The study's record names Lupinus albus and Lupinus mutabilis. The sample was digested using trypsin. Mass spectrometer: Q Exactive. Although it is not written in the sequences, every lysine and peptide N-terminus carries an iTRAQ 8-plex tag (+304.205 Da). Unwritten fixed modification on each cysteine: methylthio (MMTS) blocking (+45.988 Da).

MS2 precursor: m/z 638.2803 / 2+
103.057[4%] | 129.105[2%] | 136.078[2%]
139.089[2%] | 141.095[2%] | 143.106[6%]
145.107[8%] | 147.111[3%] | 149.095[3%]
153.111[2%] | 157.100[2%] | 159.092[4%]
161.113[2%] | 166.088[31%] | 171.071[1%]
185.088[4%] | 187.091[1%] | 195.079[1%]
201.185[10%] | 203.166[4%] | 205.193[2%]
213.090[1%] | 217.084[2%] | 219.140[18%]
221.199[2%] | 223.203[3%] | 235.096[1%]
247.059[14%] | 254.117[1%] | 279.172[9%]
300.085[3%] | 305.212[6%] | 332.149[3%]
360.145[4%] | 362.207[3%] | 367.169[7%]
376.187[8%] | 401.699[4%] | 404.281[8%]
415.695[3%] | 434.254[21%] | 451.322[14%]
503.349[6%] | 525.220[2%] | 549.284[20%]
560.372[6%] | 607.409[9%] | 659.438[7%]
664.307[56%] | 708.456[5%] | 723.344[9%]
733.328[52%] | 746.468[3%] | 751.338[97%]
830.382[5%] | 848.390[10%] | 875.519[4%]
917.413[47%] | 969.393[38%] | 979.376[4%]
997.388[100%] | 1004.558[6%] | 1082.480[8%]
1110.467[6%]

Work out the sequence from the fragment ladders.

The precursor, m/z 638.2803 with charge state 2+, has neutral mass 1274.546 Da.

y ions read from the C-terminal end; the starting point is water plus a proton (19.018):
y1 166.088: +147.070 = F
y2 279.172: +113.084 = L/I
y4 525.220: +246.048 = tentatively C(+45.99) + P, or D + M, order unknown
End of the y ladder to MH+: 750.33 = residues left unassigned

The b series is read from the N-terminus and starts from a proton (1.007):
b1 434.254: +433.247 = E with the terminal +304.21
b2 549.284: +115.030 = D
b3 664.307: +115.023 = D
b4 751.338: +87.031 = S
b5 848.390: +97.052 = P
b6 997.388: +148.998 = C(+45.99)
b7 1110.467: +113.079 = L/I
From: last b ion; to: whole peptide (MH+ - H2O); difference: 147.08 = F

The spectrum matches EDDSPCIF, whose calculated mass is 1274.547 Da. These steps cannot tell L from I.

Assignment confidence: confident, 99%
Peaks accounted for: 997.388 -> b6, 751.338 -> b4, 664.307 -> b3, 733.328 -> b4-H2O, 969.393 -> a6, 166.088 -> y1, 434.254 -> b1, 549.284 -> b2, 848.390 -> b5, 279.172 -> y2, 723.344 -> a4, 1082.480 -> a7, 305.212 -> cleaved tag, 1110.467 -> b7, 830.382 -> b5-H2O, 979.376 -> b6-H2O, 525.220 -> y4